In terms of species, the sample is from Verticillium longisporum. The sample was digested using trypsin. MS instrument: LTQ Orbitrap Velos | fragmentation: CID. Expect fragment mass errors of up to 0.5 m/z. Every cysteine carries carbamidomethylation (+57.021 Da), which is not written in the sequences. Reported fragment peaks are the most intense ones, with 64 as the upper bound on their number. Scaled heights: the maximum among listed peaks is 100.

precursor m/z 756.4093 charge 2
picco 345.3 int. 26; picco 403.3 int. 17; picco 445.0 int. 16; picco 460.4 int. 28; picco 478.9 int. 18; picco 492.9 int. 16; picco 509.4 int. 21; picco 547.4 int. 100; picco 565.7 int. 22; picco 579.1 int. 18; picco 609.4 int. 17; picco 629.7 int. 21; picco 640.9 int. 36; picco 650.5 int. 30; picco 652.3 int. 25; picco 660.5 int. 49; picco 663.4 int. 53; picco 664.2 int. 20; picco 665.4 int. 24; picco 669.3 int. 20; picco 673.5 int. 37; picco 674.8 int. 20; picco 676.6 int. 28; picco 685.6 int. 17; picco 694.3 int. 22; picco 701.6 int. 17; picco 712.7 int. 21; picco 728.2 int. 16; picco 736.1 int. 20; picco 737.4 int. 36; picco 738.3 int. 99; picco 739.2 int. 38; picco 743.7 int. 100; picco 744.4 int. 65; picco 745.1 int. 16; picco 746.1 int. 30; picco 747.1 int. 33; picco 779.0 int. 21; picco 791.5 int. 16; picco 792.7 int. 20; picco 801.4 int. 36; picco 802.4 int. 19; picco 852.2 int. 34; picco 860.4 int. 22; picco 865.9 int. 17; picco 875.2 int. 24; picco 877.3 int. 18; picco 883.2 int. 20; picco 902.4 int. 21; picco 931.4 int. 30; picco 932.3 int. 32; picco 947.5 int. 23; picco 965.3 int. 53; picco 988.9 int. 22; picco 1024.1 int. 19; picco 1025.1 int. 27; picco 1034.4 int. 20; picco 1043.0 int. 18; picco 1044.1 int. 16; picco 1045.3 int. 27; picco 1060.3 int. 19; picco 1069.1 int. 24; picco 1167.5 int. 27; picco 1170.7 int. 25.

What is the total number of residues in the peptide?
13 residues.

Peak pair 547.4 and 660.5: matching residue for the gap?
The difference is 113.1, which corresponds to leucine or isoleucine (L/I), residue mass 113.1.

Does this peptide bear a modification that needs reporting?
Nope.

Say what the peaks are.
345.3 y(3) +GLR, 460.4 y(4) +D, 547.4 y(5) +S, 660.5 y(6) +L, 860.4 y(8) +VT, 1170.7 y(10) +YF, 650.5 y(11)(2+) +E, 652.3 b(5), 1167.5 b(10), 747.1 precursor-H2O(2+)

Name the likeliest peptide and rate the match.
LVEYFVTLSDGLR (firm, 99%)